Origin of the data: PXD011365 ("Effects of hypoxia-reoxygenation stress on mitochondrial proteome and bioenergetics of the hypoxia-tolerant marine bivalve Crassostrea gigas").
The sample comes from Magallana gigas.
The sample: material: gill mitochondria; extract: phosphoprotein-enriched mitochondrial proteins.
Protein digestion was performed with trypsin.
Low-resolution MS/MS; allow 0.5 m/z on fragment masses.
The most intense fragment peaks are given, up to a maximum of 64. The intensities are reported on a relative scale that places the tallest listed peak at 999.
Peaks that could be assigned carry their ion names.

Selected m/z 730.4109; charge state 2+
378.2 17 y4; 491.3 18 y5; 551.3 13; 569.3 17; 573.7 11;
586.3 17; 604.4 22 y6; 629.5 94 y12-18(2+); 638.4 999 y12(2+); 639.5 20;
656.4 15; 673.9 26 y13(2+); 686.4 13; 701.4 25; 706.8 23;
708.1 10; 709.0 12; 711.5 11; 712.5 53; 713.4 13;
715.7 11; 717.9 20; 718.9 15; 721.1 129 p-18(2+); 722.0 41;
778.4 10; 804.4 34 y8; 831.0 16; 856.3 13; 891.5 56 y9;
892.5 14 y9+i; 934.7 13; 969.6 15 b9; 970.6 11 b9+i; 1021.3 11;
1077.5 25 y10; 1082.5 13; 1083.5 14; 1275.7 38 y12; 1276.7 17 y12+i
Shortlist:
  LAPTWSSIILGSSK 99%
PTMs: none
Formula: C67H110N16O20
Bond coverage: 8 of 13
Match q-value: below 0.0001
Protein's organism: Magallana gigas